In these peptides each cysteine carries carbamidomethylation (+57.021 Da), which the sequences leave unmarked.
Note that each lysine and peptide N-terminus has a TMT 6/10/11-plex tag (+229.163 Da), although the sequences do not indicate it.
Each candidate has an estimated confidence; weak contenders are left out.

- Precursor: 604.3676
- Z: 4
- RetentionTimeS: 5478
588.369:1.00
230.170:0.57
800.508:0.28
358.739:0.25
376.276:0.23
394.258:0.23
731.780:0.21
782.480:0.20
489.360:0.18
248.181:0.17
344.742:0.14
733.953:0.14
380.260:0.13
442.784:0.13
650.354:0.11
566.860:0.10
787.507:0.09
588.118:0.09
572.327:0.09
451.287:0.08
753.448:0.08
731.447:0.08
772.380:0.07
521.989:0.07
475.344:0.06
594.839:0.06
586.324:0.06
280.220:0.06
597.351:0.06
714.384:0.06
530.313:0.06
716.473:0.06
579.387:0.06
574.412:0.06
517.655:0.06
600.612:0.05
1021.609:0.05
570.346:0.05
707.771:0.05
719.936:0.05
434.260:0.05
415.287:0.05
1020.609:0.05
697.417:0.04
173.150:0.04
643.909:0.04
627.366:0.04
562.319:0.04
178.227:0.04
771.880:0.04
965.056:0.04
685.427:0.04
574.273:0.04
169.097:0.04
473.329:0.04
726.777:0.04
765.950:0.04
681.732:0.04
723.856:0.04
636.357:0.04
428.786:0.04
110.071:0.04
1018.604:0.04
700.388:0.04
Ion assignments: 230.17: intact tag | 358.74: b2++ | 376.28: y1 | 394.26: b3++ | 442.78: b4++ | 475.34: y2 | 574.41: y3 | 579.39: y6++ | 588.37: precursor-CH4SO++++ | 643.91: y7++ | 716.47: b2 | 733.95: y9-CH4SO++ | 765.95: y9++ | 787.51: b3 | 800.51: y5
Peptide: KEAPPM[Oxidation]EKPEVVK [99%]
Modified residues: oxidation on M6; Formula: C98[13C]16H192N20[15N]4O29S; Explained intensity: 49%; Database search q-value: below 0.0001; From protein: Small ribosomal subunit protein uS19 (Rps15, P62843); Residues: 65-77; Precursor neutral mass: 2413.441 Da; Stretches of unproven order: K1-E2, P5-M6, P9-E10

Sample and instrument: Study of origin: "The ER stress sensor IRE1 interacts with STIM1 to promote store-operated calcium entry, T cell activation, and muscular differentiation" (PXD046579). In terms of species, the sample is from Mus musculus. Conditions of this sample: strain: mouse embryonic fibroblasts; material: cells; medium: 25 mM glucose medium; extract: Fe-NTA phosphopeptide enrichment; mixed genotypes: IRE1 knockout and IRE1 knockout with IRE1-HA re-expression. The proteins had been digested by trypsin. Fragmentation by HCD; spectra measured on Orbitrap Fusion Lumos.